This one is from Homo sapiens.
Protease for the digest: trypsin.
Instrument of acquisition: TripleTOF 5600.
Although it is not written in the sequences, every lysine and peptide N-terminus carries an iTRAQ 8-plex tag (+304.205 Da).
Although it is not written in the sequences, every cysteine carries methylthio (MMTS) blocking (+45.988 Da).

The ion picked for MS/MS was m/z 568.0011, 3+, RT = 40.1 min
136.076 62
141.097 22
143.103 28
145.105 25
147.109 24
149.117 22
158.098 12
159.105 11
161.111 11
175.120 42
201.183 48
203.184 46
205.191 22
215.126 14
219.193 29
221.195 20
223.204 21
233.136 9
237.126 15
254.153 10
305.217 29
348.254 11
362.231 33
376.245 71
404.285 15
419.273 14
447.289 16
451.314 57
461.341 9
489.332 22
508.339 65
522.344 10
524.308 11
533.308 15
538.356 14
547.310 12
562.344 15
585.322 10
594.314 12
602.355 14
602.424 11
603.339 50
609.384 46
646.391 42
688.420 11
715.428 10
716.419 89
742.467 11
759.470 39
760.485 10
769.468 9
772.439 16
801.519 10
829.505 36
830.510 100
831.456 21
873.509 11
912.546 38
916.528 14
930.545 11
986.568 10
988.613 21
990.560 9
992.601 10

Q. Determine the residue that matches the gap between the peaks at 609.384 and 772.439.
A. Subtraction gives 163.055, which matches the residue mass of tyrosine (Y) (163.063).

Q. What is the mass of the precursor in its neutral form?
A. Using (m/z − 1.00728) × 3, the mass is 1700.981 Da.

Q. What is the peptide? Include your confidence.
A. GPSGLLTYTGK (confidence 99%)

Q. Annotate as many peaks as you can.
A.
451.314 → y1
508.339 → y2
609.384 → y3
772.439 → y4
873.509 → y5
986.568 → y6
362.231 → b1
603.339 → b4
716.419 → b5
829.505 → b6
930.545 → b7
585.322 → b4-H2O
912.546 → b7-H2O
688.420 → a5
136.076 → imm. Y